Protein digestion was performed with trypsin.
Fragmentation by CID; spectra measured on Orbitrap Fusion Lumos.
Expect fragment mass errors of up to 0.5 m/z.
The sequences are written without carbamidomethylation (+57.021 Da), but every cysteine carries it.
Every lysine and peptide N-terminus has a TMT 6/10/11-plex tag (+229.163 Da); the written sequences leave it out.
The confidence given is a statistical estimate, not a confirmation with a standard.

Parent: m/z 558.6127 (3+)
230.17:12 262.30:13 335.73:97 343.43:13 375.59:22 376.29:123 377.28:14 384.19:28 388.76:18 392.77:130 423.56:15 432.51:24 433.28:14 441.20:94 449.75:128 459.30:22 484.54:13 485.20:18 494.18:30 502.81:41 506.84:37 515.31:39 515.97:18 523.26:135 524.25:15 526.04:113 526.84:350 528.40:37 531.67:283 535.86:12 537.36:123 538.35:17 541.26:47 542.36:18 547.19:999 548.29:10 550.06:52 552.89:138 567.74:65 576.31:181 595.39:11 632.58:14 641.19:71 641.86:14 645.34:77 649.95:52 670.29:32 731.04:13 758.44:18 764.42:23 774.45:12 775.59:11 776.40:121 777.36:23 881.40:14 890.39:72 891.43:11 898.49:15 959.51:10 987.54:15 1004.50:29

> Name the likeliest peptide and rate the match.
QTWMNNM(+15.99)M(+15.99)K (prob. 0.99)

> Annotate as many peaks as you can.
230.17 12 ?
262.30 13 ?
335.73 97 y3++
343.43 13 ?
375.59 22 ?
376.29 123 y1+
377.28 14 y1+ isotope
384.19 28 ?
388.76 18 ?
392.77 130 y4++
423.56 15 ?
432.51 24 ?
433.28 14 ?
441.20 94 b2-H2O+ or y5-NH3++
449.75 128 y5++
459.30 22 b2+
484.54 13 ?
485.20 18 ?
494.18 30 ?
502.81 41 b6++
506.84 37 ?
515.31 39 y6++
515.97 18 ?
523.26 135 y2+
524.25 15 y2+ isotope
526.04 113 ?
526.84 350 ?
528.40 37 ?
531.67 283 ?
535.86 12 ?
537.36 123 ?
538.35 17 ?
541.26 47 ?
542.36 18 ?
547.19 999 ?
548.29 10 ?
550.06 52 ?
552.89 138 parent-H2O+++
567.74 65 ?
576.31 181 b7++
595.39 11 ?
632.58 14 ?
641.19 71 ?
641.86 14 ?
645.34 77 b3+
649.95 52 ?
670.29 32 y3+
731.04 13 ?
758.44 18 ?
764.42 23 ?
774.45 12 ?
775.59 11 ?
776.40 121 b4+
777.36 23 b4+ isotope
881.40 14 ?
890.39 72 b5+
891.43 11 b5+ isotope
898.49 15 ?
959.51 10 ?
987.54 15 ?
1004.50 29 b6+

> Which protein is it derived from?
DNA topoisomerase 2-beta (TOP2B, Q02880), residues 213 to 221.

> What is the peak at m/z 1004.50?
The identity of the m/z 1004.50 peak is b6+: the first 6 residues (QTWMNN), charge 1+.